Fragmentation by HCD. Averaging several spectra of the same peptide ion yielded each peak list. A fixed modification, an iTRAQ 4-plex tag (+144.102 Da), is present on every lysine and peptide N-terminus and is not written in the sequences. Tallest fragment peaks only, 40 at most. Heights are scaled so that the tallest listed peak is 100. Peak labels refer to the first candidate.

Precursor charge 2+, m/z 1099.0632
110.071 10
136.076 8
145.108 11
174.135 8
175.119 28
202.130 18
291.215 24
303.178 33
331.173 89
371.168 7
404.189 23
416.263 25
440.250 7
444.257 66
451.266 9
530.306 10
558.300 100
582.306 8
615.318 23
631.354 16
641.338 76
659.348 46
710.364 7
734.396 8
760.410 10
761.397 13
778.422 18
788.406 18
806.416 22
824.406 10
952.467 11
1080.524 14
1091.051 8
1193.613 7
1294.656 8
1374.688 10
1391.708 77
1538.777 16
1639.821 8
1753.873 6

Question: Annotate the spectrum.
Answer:
mz,ion
175.119,y1 +R
451.266,y3 +YI
582.306,y4 +M
710.364,y5 +Q
824.406,y6 +N
952.467,y7 +Q
1080.524,y8 +Q
1193.613,y9 +L
1294.656,y10 +T
1391.708,y11 +P
1538.777,y12 +F
1639.821,y13 +T
1753.873,y14 +N
202.130,b1 +G
331.173,b2 +E
444.257,b3 +L
558.300,b4 +N
659.348,b5 +T
806.416,b6 +F
1374.688,y11-17
641.338,b5-18
788.406,b6-18
174.135,a1
303.178,a2
416.263,a3
530.306,a4
631.354,a5
778.422,a6
371.168,int(QQN)
440.250,int(PTLQ)
136.076,Imm-Y
145.108,whole tag

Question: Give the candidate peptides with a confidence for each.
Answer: GELNTFPTLQQNQMYIR, 99%

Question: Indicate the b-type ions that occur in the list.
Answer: b1, b2, b3, b4, b5 and b6.

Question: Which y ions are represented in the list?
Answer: y1, y3, y4, y5, y6, y7, y8, y9, y10, y11, y12, y13 and y14.